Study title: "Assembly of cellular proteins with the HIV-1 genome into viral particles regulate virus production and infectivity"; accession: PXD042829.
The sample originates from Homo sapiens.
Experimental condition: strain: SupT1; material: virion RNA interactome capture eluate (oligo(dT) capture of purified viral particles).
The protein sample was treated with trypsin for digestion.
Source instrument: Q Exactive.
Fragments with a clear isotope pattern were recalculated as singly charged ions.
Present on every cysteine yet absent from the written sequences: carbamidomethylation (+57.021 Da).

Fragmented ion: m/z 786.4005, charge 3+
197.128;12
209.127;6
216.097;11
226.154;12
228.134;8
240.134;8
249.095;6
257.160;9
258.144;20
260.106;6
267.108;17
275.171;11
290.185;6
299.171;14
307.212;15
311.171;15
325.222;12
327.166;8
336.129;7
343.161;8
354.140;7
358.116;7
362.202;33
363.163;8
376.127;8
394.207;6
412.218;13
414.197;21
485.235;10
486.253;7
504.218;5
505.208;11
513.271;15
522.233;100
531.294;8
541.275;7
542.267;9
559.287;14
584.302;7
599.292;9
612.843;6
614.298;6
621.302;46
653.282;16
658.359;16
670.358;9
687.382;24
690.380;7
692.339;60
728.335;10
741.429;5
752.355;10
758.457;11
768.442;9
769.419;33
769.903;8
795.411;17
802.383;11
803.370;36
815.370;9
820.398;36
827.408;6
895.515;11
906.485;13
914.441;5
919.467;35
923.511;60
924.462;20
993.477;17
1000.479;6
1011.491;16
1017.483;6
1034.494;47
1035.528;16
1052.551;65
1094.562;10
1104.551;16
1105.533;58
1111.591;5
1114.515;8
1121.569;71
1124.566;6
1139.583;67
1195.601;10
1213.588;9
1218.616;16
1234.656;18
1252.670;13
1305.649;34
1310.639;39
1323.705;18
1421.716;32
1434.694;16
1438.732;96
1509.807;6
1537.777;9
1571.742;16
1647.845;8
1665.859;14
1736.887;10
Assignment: KPVNTFVHESLADVQAVCSQK - 99%
Modifications: only the fixed ones
Formula: C102H165N29O33S
Theoretical neutral mass: 2356.1845 Da
Precursor error: -2.1 ppm
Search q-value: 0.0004
From protein: Ribonuclease pancreatic (RNASE1, P61823)
Residues: 67-87
Precursor neutral mass: 2356.180 Da
Order not shown by the fragments: K1-P2, N4-F6, Q20-K21
Fragment ions:
522.233,y4
1438.732,b13
1121.569,b10-H2O
1139.583,b10
1052.551,b9
692.339,y6
923.511,b8
1105.533,y10
1034.494,y9
621.302,y5
803.370,y7-NH3
820.398,y7
919.467,y8
1305.649,y12
362.202,y3
1421.716,b13-NH3
687.382,b6
414.197,int ADVQ
258.144,y2-NH3
1234.656,b11-H2O
1323.705,b12
267.108,int HE
1218.616,y11
658.359,int PVNTFV
1434.694,y13
1035.528,b9-NH3
1571.742,y14
311.171,int PVN
307.212,b3-H2O
1665.859,b15
559.287,int PVNTF
299.171,int VQA
412.218,int PVNT
906.485,b8-NH3
1252.670,b11
197.128,int PV
226.154,b2
325.222,b3
505.208,y4-NH3
216.097,int NT
895.515,a8
275.171,y2
802.383,y7-H2O
1736.887,b16
670.358,b6-NH3
257.160,y2-H2O
768.442,b7-H2O
343.161,int DVQ
376.127,int CSQ
363.163,int NTF
228.134,int VQ
1647.845,b15-H2O
336.129,int HES-H2O
358.116,int CSQ-H2O
354.140,int HES
209.127,b2-NH3
260.106,int VC
504.218,y4-H2O
1111.591,a10